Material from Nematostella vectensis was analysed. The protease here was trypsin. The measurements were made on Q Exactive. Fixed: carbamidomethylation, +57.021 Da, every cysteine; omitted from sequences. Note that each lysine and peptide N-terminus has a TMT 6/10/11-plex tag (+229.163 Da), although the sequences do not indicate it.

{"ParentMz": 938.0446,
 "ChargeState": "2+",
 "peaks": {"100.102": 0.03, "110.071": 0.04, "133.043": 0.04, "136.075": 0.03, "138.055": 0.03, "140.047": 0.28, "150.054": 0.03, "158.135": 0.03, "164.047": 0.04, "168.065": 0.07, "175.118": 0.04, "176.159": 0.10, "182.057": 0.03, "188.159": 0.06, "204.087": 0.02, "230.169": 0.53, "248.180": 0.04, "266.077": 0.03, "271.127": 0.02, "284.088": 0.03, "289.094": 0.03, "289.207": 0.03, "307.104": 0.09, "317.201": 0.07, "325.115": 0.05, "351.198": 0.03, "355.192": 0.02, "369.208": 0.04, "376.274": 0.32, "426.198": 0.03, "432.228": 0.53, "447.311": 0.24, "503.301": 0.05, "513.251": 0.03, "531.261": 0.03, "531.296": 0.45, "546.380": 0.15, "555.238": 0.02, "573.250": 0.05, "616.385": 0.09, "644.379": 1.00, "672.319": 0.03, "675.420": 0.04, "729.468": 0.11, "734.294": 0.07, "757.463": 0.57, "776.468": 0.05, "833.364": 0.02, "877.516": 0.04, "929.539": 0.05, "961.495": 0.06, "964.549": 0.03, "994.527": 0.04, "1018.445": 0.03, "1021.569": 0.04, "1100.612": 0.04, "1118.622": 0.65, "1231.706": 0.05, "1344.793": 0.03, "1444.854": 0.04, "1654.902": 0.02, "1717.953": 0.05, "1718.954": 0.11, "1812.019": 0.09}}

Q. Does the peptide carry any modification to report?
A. No, none to report.

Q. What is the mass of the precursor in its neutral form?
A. The m/z less the proton mass (1.00728), all multiplied by 2, is 1874.075 Da.

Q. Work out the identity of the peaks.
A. 230.17: cleaved tag | 289.21: a1 | 317.20: b1 | 376.27: y1 | 432.23: b2 | 447.31: y2 | 503.30: a3 | 531.30: b3 | 546.38: y3 | 573.25: internal-PGSTTE | 616.39: a4 | 644.38: b4 | 675.42: y4 | 729.47: a5 | 757.46: b5 | 776.47: y5 | 877.52: y6 | 964.55: y7 | 1021.57: y8 | 1100.61: y9-H2O | 1118.62: y9 | 1231.71: y10 | 1344.79: y11

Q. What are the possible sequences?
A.
- SDVLIPGSTTEVAK [high, 99%]

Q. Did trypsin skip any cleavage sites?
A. No missed cleavages.

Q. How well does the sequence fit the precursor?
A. A theoretical m/z of 938.0456 puts the error at -1.1 ppm.

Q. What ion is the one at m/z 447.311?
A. For m/z 447.311, the assignment is y2: the last 2 residues (AK), charge 1+.